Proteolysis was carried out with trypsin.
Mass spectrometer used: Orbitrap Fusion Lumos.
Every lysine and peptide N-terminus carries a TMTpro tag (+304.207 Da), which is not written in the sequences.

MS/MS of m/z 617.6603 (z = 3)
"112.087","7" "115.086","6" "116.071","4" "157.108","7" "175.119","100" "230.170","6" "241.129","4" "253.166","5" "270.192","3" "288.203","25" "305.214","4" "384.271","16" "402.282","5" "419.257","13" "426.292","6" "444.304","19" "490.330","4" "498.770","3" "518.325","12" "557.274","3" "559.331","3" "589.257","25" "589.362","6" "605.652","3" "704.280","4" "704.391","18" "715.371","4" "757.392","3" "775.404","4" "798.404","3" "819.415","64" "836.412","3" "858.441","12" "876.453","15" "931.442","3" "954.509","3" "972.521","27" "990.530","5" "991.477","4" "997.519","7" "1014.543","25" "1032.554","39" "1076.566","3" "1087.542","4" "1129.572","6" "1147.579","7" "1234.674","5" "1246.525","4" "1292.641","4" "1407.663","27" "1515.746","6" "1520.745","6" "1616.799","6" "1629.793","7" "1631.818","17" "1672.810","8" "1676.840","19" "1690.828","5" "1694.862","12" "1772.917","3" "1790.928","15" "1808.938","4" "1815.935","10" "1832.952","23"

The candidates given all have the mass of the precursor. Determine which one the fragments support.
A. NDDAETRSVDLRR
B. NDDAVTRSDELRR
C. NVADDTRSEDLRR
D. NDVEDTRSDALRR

(C)
Per candidate, the matched b and y ions number 8 for A, 10 for B, 16 for C and 6 for D.

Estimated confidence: secure, 99%
Peaks accounted for:
175.119 y(1)
444.304 y(3)
559.331 y(4)
775.404 y(6)
1032.554 y(8)
1147.579 y(9)
419.257 b(1)
518.325 b(2)
589.362 b(3)
704.391 b(4)
819.415 b(5)
1076.566 b(7)
1292.641 b(9)
1407.663 b(10)
1520.745 b(11)
1676.840 b(12)
157.108 y(1)-H2O
426.292 y(3)-H2O
757.392 y(6)-H2O
1014.543 y(8)-H2O
1129.572 y(9)-H2O
490.330 a(2)
270.192 internal LR
112.087 imm. R-NH3
305.214 whole tag